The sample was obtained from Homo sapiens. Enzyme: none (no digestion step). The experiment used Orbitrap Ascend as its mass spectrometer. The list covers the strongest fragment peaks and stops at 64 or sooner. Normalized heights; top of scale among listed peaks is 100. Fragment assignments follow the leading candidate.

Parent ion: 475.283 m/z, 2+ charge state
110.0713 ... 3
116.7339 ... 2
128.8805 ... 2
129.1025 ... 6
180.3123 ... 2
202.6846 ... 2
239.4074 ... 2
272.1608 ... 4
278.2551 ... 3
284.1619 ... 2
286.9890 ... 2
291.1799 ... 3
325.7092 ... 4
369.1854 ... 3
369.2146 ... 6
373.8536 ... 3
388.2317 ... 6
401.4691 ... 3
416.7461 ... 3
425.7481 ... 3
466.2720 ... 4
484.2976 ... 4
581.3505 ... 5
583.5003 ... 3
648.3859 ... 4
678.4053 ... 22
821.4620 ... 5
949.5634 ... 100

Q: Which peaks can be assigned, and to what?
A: {"y3": 272.16, "y4": 369.21, "y5": 466.27, "y8": 821.46, "b4": 484.30, "b5": 581.35, "b5++": 291.18, "b6": 678.41, "b7++": 388.23, "b8++": 416.75, "p": 949.56}

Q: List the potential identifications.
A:
1. KARQPPPGV (99%)